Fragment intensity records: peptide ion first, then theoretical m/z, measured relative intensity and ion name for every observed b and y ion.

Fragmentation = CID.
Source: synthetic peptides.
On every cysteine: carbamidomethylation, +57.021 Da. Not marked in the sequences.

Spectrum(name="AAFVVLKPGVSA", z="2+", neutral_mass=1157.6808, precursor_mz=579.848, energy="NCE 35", mz_array=np.array([177.087, 290.150, 389.218, 430.230, 435.276, 488.287, 491.808, 508.811, 535.324, 544.329, 558.325, 601.371, 671.409, 729.466, 770.477, 869.545, 883.540, 982.608, 1016.614]), intensity_array=np.array([8, 17, 36, 73, 1, 73, 4, 28, 12, 2, 90, 100, 92, 55, 71, 15, 2, 52, 2]), annotation=["y2+", "b3+", "b4+", "y5+", "y9++", "b5+", "b10++", "y10++", "b11++", "y11++", "y6+", "b6+", "y7+", "b7+", "y8+", "y9+", "b9+", "b10+", "y10+"])

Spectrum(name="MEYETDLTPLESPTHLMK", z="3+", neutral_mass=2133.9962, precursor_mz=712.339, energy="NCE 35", mz_array=np.array([261.090, 424.154, 528.281, 553.196, 576.808, 627.332, 683.874, 726.397, 741.387, 791.911, 813.429, 856.432, 882.355, 929.432, 937.964, 942.471, 983.403, 994.953, 1002.485, 1152.608, 1253.656]), intensity_array=np.array([8, 4, 1, 3, 15, 4, 6, 1, 7, 19, 3, 16, 1, 9, 100, 2, 4, 1, 12, 3, 1]), annotation=["b2+", "b3+", "y9++", "b4+", "y10++", "y11++", "y12++", "y6+", "y13++", "y14++", "y7+", "y15++", "b7+", "b16++", "y16++", "y8+", "b8+", "b17++", "y17++", "y10+", "y11+"])

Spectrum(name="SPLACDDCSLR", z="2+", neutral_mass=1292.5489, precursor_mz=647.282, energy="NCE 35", mz_array=np.array([185.092, 288.203, 298.176, 369.213, 375.235, 463.179, 498.697, 529.244, 535.266, 555.239, 603.766, 650.293, 759.298, 765.320, 919.328, 925.350, 996.387, 1006.360, 1109.471, 1119.445]), intensity_array=np.array([1, 1, 20, 21, 8, 13, 2, 8, 22, 23, 37, 2, 9, 36, 3, 100, 78, 1, 20, 4]), annotation=["b2+", "y2+", "b3+", "b4+", "y3+", "y7++", "y8++", "b5+", "y4+", "y9++", "y10++", "y5+", "b7+", "y6+", "b8+", "y7+", "y8+", "b9+", "y9+", "b10+"])

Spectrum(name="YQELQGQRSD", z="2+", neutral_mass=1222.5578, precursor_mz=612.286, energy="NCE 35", mz_array=np.array([221.077, 292.129, 377.178, 402.204, 421.172, 502.251, 505.237, 530.755, 534.256, 545.767, 562.258, 662.314, 690.317, 719.336, 803.401, 847.394, 932.443, 1003.496, 1060.502]), intensity_array=np.array([6, 50, 32, 1, 37, 18, 11, 14, 36, 57, 100, 29, 50, 7, 48, 14, 88, 12, 1]), annotation=["y2+", "b2+", "y3+", "y7++", "b3+", "b8++", "y4+", "y9++", "b4+", "b9++", "y5+", "b5+", "y6+", "b6+", "y7+", "b7+", "y8+", "b8+", "y9+"])

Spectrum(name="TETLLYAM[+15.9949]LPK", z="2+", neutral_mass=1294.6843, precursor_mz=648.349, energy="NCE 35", mz_array=np.array([231.098, 244.166, 332.145, 357.250, 445.229, 504.285, 533.304, 558.313, 575.322, 721.377, 738.385, 792.414, 851.470, 939.449, 964.554, 1052.533, 1065.601, 1149.586]), intensity_array=np.array([10, 14, 9, 11, 9, 15, 14, 32, 46, 18, 100, 8, 52, 13, 17, 27, 41, 2]), annotation=["b2+", "y2+", "b3+", "y3+", "b4+", "y4+", "y9++", "b5+", "y5+", "b6+", "y6+", "b7+", "y7+", "b8+", "y8+", "b9+", "y9+", "b10+"])

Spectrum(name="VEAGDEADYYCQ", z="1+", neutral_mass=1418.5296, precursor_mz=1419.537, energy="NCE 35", mz_array=np.array([601.246, 633.234, 672.284, 787.310, 819.298, 948.340, 950.374, 1063.367, 1113.437, 1120.389, 1191.426, 1273.468, 1320.469]), intensity_array=np.array([2, 4, 7, 23, 10, 14, 54, 4, 100, 12, 39, 55, 2]), annotation=["b6+", "y4+", "b7+", "b8+", "y6+", "y7+", "b9+", "y8+", "b10+", "y9+", "y10+", "b11+", "y11+"])

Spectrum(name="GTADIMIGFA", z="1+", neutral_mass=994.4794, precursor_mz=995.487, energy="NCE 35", mz_array=np.array([345.140, 458.225, 538.269, 589.265, 651.353, 702.349, 759.371, 766.380, 837.417, 906.439, 938.465]), intensity_array=np.array([1, 6, 8, 13, 2, 44, 21, 2, 2, 100, 1]), annotation=["b4+", "b5+", "y5+", "b6+", "y6+", "b7+", "b8+", "y7+", "y8+", "b9+", "y9+"])

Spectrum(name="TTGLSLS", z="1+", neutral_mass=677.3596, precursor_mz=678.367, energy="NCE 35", mz_array=np.array([260.124, 306.166, 373.208, 419.250, 460.240, 476.271, 573.324]), intensity_array=np.array([3, 3, 16, 3, 21, 13, 100]), annotation=["b3+", "y3+", "b4+", "y4+", "b5+", "y5+", "b6+"])

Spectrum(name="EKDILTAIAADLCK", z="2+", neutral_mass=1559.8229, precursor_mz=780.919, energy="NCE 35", mz_array=np.array([258.145, 307.143, 373.172, 420.228, 486.256, 535.254, 571.309, 599.340, 606.292, 677.329, 700.388, 716.397, 790.413, 861.450, 884.509, 955.546, 962.498, 1026.583, 1075.582, 1141.610, 1188.666, 1254.694, 1303.693, 1414.725]), intensity_array=np.array([4, 7, 4, 20, 7, 20, 2, 11, 31, 76, 9, 13, 33, 47, 29, 18, 100, 11, 67, 16, 18, 7, 27, 4]), annotation=["b2+", "y2+", "b3+", "y3+", "b4+", "y4+", "b11++", "b5+", "y5+", "y6+", "b6+", "y13++", "y7+", "y8+", "b8+", "b9+", "y9+", "b10+", "y10+", "b11+", "y11+", "b12+", "y12+", "b13+"])

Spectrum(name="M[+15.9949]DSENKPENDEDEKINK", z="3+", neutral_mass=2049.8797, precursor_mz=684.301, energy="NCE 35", mz_array=np.array([251.671, 261.156, 263.070, 316.192, 350.102, 374.240, 438.227, 474.192, 479.144, 495.741, 502.335, 552.762, 588.727, 593.187, 617.283, 631.377, 653.249, 665.810, 710.762, 721.282, 729.857, 746.404, 775.283, 786.879, 818.335, 839.331, 851.400, 875.447, 894.916, 895.873, 947.378, 952.429, 990.474, 1061.420, 1104.517, 1176.447, 1330.612]), intensity_array=np.array([3, 7, 14, 4, 4, 12, 8, 3, 4, 4, 10, 12, 11, 5, 7, 23, 71, 100, 4, 6, 9, 15, 3, 22, 1, 9, 20, 11, 82, 27, 7, 32, 5, 2, 3, 4, 6]), annotation=["y4++", "y2+", "b2+", "y5++", "b3+", "y3+", "y7++", "b8++", "b4+", "y8++", "y4+", "y9++", "b10++", "b5+", "y10++", "y5+", "b11++", "y11++", "b12++", "b6+", "y12++", "y6+", "b13++", "y13++", "b7+", "b14++", "y14++", "y7+", "y15++", "b15++", "b8+", "y16++", "y8+", "b9+", "y9+", "b10+", "y11+"])

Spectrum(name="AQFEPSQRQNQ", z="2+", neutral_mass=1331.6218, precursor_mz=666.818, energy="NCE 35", mz_array=np.array([200.103, 261.119, 347.171, 389.178, 429.215, 476.214, 545.279, 567.270, 593.784, 631.300, 660.299, 760.370, 788.357, 857.422, 944.458, 986.465, 1072.517, 1133.533, 1186.560]), intensity_array=np.array([6, 2, 11, 2, 14, 33, 12, 41, 22, 2, 1, 3, 4, 100, 4, 16, 8, 12, 4]), annotation=["b2+", "y2+", "b3+", "y3+", "y7++", "b4+", "y4+", "y9++", "b10++", "y10++", "b6+", "y6+", "b7+", "y7+", "b8+", "y8+", "b9+", "y9+", "b10+"])